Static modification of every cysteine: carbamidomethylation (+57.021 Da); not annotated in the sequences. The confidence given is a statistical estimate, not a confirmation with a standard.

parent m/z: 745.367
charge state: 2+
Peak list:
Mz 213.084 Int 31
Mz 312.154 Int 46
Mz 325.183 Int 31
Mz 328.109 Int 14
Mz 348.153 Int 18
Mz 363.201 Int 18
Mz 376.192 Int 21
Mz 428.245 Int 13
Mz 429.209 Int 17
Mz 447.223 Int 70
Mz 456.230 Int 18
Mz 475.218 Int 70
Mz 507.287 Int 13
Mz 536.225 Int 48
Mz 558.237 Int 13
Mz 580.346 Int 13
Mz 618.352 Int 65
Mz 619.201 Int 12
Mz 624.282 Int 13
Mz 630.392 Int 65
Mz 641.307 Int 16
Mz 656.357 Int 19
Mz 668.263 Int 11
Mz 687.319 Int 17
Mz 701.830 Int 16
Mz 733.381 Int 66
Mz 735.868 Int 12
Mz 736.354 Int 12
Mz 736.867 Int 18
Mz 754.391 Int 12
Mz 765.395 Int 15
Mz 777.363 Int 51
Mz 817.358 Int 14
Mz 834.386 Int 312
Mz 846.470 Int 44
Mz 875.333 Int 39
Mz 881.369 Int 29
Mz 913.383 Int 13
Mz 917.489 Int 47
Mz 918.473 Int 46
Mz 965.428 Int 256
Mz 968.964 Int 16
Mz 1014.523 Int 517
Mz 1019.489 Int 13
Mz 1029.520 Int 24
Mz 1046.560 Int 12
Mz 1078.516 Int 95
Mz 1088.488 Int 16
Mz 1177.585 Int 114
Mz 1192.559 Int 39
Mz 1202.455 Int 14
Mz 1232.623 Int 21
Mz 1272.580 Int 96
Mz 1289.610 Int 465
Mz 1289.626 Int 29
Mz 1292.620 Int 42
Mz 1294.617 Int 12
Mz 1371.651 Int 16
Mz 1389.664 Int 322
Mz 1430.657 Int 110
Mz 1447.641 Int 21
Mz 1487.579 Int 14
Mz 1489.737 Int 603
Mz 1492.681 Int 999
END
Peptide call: VTPNLMGQLCGSGR
Match confidence: high
Could also be: none
Monoisotopic mass: 1488.7177 Da | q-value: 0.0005 | Observed mass: 1488.719 Da
Peak identities: y4 at 376.192, int PNLM at 456.230, b5-H2O at 507.287, y5 at 536.225, int PNLMGQ at 641.307, y13-NH3++ at 687.319, precursor-H2O++ at 736.354, y7 at 777.363, y8-NH3 at 817.358, y8 at 834.386, y9 at 965.428, y10 at 1078.516, y11 at 1192.559, y12-NH3 at 1272.580, y12 at 1289.610

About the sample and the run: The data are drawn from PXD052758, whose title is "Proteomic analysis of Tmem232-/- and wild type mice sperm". The sample comes from Mus musculus. Experimental condition: material: sperm from caudal epididymis; time: 8 weeks old; multiplexed genotypes: Tmem232 knockout and wild type. Cleavage enzyme: trypsin. The instrument was timsTOF Pro. These are deconvoluted peaks, so an ion of higher charge, the precursor included, can appear at its 1+ m/z.